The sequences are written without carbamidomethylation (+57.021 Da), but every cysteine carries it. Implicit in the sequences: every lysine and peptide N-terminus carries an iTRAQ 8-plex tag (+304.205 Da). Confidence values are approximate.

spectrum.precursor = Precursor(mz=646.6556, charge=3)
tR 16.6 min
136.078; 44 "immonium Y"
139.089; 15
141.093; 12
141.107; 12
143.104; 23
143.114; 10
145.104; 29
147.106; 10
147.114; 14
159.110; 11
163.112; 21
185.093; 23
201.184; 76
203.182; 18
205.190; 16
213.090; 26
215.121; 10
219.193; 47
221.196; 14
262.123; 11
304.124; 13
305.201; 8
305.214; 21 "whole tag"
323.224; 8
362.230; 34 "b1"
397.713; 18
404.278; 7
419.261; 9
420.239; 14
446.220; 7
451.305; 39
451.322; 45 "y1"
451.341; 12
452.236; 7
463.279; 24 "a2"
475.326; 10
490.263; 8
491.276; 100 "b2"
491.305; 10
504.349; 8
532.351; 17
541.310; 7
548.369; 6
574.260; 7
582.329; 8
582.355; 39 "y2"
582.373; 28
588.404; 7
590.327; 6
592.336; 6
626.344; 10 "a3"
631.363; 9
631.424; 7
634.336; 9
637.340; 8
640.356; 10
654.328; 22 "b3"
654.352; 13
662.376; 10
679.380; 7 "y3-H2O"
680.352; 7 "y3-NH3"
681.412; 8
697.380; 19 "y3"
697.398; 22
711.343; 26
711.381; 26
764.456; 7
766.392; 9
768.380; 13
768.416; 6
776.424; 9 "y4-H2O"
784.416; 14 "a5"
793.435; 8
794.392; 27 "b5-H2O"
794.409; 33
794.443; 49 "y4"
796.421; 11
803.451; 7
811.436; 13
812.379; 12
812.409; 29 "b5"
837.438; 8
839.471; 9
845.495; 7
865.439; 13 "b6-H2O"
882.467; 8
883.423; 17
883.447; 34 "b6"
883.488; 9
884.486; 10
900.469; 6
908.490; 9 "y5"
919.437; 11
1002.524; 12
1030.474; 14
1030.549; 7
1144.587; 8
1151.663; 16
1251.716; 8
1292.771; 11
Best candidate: GEYGTAFNPDMK (99%)
Elemental formula: C72[13C]14H132N20[15N]2O26S
Theoretical neutral mass: 1936.9814 Da
Precursor mass error: -18.8 ppm
Cleavages seen: 10 of 11

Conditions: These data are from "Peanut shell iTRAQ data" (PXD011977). Taxon: Arachis hypogaea. The sample: run type: fraction series; material: shell; extract: high-pH reversed-phase peptide fraction; itraq channels: mixed treatment conditions. Peptides were produced with trypsin as the protease. Spectrometer: TripleTOF 5600.